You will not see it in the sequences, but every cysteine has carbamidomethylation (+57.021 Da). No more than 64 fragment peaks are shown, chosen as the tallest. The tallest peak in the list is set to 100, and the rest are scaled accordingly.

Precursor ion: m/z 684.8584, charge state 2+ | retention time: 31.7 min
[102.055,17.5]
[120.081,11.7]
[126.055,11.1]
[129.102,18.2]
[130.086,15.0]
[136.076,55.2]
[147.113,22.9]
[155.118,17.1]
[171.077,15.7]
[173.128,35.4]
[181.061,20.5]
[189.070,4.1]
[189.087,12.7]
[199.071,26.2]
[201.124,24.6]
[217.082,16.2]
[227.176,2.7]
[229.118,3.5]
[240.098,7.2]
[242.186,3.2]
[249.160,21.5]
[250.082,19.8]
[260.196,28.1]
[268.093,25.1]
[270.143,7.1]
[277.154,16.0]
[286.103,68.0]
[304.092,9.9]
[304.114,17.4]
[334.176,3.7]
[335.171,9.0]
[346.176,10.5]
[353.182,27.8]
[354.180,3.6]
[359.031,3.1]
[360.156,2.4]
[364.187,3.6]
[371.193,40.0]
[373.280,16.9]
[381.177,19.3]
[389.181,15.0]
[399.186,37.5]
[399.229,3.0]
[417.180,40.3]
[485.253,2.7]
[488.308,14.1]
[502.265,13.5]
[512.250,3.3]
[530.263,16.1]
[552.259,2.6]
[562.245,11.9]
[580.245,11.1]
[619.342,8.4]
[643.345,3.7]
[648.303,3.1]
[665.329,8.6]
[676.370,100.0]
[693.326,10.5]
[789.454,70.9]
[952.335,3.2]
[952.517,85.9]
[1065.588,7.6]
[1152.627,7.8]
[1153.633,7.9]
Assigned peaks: 147.113 [y1 +K]; 260.196 [y2 +L]; 373.280 [y3 +I]; 488.308 [y4 +D]; 619.342 [y5 +M]; 676.370 [y6 +G]; 789.454 [y7 +L]; 952.517 [y8 +Y]; 1152.627 [y10 +SI]; 217.082 [b2 +ES]; 304.114 [b3 +S]; 129.102 [y1-H2O]; 130.086 [y1-NH3]; 242.186 [y2-H2O]; 199.071 [b2-H2O]; 286.103 [b3-H2O]; 399.186 [b4-H2O]; 562.245 [b5-H2O]; 102.055 [a1]; 189.087 [a2]; 173.128 [internal SI-CO]; 189.070 [internal GM]; 201.124 [internal SI]; 227.176 [internal IL]; 229.118 [internal DI]; 249.160 [internal IY-CO]; 277.154 [internal IY]; 334.176 [internal YLG]; 346.176 [internal SIY-H2O]; 360.156 [internal MDI]; 364.187 [internal SIY]; 417.180 [internal LGMD]; 136.076 [imm. Y]; 1153.633 [y10+i]
Peptide call: ESSIYLGMDILK
Confidence in the match: 99%
Modified residues: none
Calculated mass: 1367.7007 Da
Explained intensity: 70%
Protein match: Phosphate acyltransferase (plsX, O24993)
Position in protein: 76-87
Species: Helicobacter pylori

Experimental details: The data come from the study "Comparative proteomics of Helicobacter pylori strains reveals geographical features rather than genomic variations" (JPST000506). Experimental condition: organism: Helicobacter pylori. The digest was prepared with trypsin.